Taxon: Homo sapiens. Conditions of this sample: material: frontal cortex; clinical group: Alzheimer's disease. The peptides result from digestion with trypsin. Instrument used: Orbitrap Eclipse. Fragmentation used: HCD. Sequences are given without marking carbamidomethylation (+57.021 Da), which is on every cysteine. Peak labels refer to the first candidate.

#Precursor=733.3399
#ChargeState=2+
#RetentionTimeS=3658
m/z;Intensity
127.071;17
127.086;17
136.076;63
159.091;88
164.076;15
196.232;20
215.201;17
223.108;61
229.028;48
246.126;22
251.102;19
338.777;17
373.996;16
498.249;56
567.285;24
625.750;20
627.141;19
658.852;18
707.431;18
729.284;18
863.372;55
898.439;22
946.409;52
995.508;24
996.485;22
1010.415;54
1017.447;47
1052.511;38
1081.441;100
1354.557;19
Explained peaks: 567.285 is y6 | 898.439 is y9 +PYA | 498.249 is y10++ +P | 1052.511 is y11 +G | 251.102 is b2 +SY | 223.108 is a2 | 136.076 is immonium Y
Best candidate: SYYGPPYAGPGVTH [90%]
Mods: none
Calculated monoisotopic mass: 1464.6674 Da
Precursor error: -1.5 ppm
Explained intensity: 28%
Protein: Pleckstrin homology domain-containing family B member 1 (PLEKHB1, Q9UF11)
Position in protein: 191-204
Protein's organism: Homo sapiens
Peptide ends: one end was not made by the enzyme
Order not fixed by the main ion series: S1-Y2, P6-A8, G9-H14